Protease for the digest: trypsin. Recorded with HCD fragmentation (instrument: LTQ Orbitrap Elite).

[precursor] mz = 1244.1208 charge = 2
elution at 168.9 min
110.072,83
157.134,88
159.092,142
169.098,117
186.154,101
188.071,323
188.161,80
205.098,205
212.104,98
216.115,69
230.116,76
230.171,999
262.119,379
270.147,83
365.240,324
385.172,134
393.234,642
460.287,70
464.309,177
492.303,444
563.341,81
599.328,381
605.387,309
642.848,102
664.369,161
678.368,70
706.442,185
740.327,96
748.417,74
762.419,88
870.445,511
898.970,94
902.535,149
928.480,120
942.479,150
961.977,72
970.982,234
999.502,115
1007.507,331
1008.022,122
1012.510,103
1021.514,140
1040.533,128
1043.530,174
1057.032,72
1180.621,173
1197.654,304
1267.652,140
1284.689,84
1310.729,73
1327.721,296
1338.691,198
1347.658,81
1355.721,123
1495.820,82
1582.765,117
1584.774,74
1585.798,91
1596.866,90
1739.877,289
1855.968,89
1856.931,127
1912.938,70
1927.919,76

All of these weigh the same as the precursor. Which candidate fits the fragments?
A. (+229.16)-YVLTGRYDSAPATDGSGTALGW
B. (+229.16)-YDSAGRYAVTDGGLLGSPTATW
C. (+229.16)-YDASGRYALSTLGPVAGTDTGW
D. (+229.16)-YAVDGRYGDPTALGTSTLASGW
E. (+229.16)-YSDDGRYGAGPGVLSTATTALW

Answer: A

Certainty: confident
Annotated peaks: 159.092 = imm W; 169.098 = int(AP); 205.098 = y1; 212.104 = int(GTA-H2O); 230.116 = int(GTA); 230.171 = intact tag; 262.119 = y2; 270.147 = int(PAT); 365.240 = a1; 385.172 = int(PATD); 393.234 = b1; 464.309 = a2; 492.303 = b2; 605.387 = b3; 706.442 = b4; 762.419 = b12++; 870.445 = b14++; 898.970 = b15++; 902.535 = b6-NH3; 942.479 = b16++; 961.977 = b17-H2O++; 970.982 = b17++; 1012.510 = b18-H2O++; 1021.514 = b18++; 1057.032 = b19++; 1180.621 = b8-NH3; 1197.654 = b8; 1267.652 = b9-NH3; 1284.689 = b9; 1327.721 = a10; 1338.691 = b10-NH3; 1355.721 = b10; 1739.877 = b14